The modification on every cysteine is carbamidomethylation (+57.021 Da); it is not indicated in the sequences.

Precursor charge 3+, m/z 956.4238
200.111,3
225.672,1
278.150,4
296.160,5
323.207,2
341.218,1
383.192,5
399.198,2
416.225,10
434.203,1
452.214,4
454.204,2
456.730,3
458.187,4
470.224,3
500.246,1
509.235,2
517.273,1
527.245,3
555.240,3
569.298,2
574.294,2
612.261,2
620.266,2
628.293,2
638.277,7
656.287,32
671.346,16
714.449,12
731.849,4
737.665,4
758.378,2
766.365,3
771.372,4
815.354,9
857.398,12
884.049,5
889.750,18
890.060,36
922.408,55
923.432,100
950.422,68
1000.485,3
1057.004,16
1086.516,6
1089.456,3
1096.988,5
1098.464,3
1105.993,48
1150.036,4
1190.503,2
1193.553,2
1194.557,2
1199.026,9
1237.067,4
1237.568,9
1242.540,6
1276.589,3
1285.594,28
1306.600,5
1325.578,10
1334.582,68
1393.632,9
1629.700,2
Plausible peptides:
#1 TPPSSGEPPKSGDRS[+79.9663]GYSSPGSPGTPGSR selected as M+1: confident
Species: Homo sapiens
Observed mass: 2866.250 Da (M+1 peak)
Assigned peaks: 416.23 = y_4; 517.27 = y_5; 574.29 = y_6; 671.35 = y_7; 758.38 = y_8; 456.73 = y_10 2+; 500.25 = y_11 2+; 1086.52 = y_12; 1306.60 = y_14; 1629.70 = y_16; 815.35 = y_16 2+; 1105.99 = y_22 2+; 1199.03 = y_24 2+; 1242.54 = y_25 2+; 1334.58 = y_27 2+; 890.06 = y_27 3+; 922.41 = y_28 3+; 296.16 = b_3; 383.19 = b_4; 470.22 = b_5; 527.25 = b_6; 656.29 = b_7; 1237.57 = b_13; 1098.46 = b_22 2+; 399.20 = y_4-NH3; 766.37 = y_16-H3PO4 2+; 1057.00 = y_22-H3PO4 2+; 1096.99 = y_22-H2O 2+; 1150.04 = y_24-H3PO4 2+; 1190.50 = y_24-NH3 2+; 1193.55 = y_25-H3PO4 2+; 1237.07 = y_26-H3PO4 2+; 1285.59 = y_27-H3PO4 2+; 1325.58 = y_27-H2O 2+; 278.15 = b_3-H2O; 452.21 = b_5-H2O; 509.24 = b_6-H2O; 638.28 = b_7-H2O; 731.85 = b_15-H3PO4 2+; 1089.46 = b_22-H2O 2+; 628.29 = a_7; 923.43 = p-H3PO4 3+; 950.42 = p-NH3 3+; 323.21 = int PPK; 458.19 = int PSSGE; 555.24 = int PPSSGE

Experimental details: The sample was sourced from Homo sapiens. Proteolysis: trypsin. Tandem mass spectra were obtained on Orbitrap Exploris 480 by means of HCD fragmentation.